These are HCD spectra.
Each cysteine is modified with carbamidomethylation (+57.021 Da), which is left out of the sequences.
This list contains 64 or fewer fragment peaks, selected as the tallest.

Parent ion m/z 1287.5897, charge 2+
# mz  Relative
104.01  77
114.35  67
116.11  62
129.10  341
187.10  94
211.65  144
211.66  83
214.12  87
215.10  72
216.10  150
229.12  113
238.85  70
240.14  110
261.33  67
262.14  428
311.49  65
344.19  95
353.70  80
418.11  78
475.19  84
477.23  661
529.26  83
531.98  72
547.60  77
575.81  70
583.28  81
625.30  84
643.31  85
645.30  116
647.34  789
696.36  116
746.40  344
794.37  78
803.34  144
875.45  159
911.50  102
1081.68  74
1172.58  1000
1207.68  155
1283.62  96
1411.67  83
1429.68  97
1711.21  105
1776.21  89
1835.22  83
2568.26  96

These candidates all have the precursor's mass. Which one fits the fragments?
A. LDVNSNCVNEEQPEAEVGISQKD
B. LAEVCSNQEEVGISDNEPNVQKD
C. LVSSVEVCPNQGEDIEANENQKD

Pick A, LDVNSNCVNEEQPEAEVGISQKD. Number of matched b and y ions: 11 for A, 2 for B and 1 for C.

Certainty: near certain, 99%
Fragment assignments:
262.14	y2+
477.23	y4+
647.34	y6+
746.40	y7+
875.45	y8+
1172.58	y11+
1429.68	y13+
229.12	b2+
529.26	b5+
643.31	b6+
803.34	b7+
1283.62	y12-NH3+
1411.67	y13-H2O+
625.30	b6-H2O+
214.12	internal VN
215.10	internal DV
216.10	internal SQ
344.19	internal SQK
583.28	internal PEAEVG